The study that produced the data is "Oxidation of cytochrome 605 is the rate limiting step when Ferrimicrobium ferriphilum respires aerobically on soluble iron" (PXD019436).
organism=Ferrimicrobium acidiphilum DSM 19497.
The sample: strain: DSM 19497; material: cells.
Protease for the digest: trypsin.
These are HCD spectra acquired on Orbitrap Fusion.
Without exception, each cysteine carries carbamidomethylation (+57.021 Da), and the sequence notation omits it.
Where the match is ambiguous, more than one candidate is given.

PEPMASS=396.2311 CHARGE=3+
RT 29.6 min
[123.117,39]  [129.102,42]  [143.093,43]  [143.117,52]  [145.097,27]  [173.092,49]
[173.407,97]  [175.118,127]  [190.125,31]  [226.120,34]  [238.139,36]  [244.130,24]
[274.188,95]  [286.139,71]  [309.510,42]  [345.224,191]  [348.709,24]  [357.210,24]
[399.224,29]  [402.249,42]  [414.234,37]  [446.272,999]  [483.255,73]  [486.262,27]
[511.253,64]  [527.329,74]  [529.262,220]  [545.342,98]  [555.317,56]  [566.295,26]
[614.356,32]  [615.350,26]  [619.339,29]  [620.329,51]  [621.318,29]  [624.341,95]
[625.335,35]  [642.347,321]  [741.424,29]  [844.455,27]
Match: DKLGDLVTAVR
How sure: 99%
Calculated mass: 1185.6717 Da; Mass error: -0.2 ppm; Matched intensity: 76%; Bond coverage: 9 of 10; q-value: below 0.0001; Protein match: Phospho-2-dehydro-3-deoxyheptonate aldolase (aroH1, A0A0D8FY20); Location: 330-340; Neutral mass: 1185.671 Da; Order not fixed by the main ion series: D1-K2
Ion assignments: internal TA-CO at 145.097, internal TA at 173.092, y1 at 175.118, b2-H2O at 226.120, b2 at 244.130, y2 at 274.188, internal LGD at 286.139, y3 at 345.224, b3 at 357.210, internal LGDL at 399.224, b4 at 414.234, y4 at 446.272, b5-H2O at 511.253, y5-H2O at 527.329, b5 at 529.262, y5 at 545.342, a6 at 614.356, b6-H2O at 624.341, b6 at 642.347, b7 at 741.424